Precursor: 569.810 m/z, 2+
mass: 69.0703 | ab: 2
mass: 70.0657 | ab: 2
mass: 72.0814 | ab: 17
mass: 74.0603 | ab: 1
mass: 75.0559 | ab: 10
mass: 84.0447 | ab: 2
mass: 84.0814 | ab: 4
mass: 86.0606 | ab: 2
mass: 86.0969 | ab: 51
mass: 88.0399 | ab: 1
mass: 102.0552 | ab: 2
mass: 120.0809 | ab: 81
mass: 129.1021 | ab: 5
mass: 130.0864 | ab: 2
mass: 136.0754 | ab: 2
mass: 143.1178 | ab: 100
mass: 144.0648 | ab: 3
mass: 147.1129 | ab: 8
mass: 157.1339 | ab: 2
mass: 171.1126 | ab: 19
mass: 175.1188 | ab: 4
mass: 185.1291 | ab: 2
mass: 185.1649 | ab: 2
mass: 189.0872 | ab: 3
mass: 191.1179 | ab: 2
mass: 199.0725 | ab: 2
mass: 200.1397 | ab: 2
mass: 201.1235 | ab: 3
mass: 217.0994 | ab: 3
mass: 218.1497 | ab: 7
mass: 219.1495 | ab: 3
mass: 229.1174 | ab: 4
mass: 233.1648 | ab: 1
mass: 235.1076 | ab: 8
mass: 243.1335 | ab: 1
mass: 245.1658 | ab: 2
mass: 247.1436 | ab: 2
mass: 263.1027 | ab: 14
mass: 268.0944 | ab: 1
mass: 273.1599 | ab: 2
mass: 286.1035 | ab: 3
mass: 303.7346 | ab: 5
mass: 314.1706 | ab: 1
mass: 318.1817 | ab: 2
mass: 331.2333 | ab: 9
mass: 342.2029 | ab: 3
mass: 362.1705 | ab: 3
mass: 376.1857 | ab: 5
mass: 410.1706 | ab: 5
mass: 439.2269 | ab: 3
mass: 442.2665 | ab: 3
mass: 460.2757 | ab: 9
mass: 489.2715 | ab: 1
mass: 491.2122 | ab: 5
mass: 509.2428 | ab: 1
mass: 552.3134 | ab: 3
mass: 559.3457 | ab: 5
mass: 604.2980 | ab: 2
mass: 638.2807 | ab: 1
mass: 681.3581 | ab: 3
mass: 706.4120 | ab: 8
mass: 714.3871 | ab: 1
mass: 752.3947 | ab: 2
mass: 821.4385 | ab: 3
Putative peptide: GIFDFVELAK
Confidence: 99%
Chemical formula: C55H83N11O15
Theoretical neutral mass: 1137.6070 Da
Bonds covered: 8 of 9
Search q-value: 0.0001
Measured neutral mass: 1137.605 Da
Residues whose order the peaks leave open: G1-I2
Interpreted peaks: 72.0814 Imm-V; 84.0447 Imm-E-H2O; 84.0814 Imm-K-NH3; 86.0969 Imm-L/I; 88.0399 Imm-D; 102.0552 Imm-E; 120.0809 Imm-F; 129.1021 y1-H2O; 130.0864 y1-NH3; 143.1178 a2; 147.1129 y1; 157.1339 LA-CO internal; 171.1126 b2; 185.1291 LA internal; 200.1397 y2-H2O; 201.1235 y2-NH3; 218.1497 y2; 219.1495 FV-CO internal; 229.1174 VE internal; 235.1076 FD-CO internal; 243.1335 EL internal; 247.1436 FV internal; 263.1027 FD internal; 314.1706 ELA internal; 318.1817 b3; 331.2333 y3; 342.2029 VEL internal; 362.1705 DFV internal; 376.1857 IFD internal; 410.1706 FDF internal; 442.2665 y4-H2O; 460.2757 y4; 489.2715 FVEL internal; 491.2122 DFVE internal; 509.2428 FDFV internal; 559.3457 y5; 706.4120 y6; 821.4385 y7
Probably mixed in: DTSLASGIVLAELTYR (3+), giving 175.1188 y1; 439.2269 y3; 552.3134 y4; 681.3581 y5; 752.3947 y6

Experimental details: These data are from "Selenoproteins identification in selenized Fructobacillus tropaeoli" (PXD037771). Material from Fructobacillus tropaeoli was analysed. Sample details: strain: CRL 2034; material: cell-free extract; medium: MRSf; time: 24 h growth; extract: size-exclusion chromatography selenium peak fraction, trypsin digest. The digest was prepared with trypsin. Acquired on Q Exactive HF with HCD.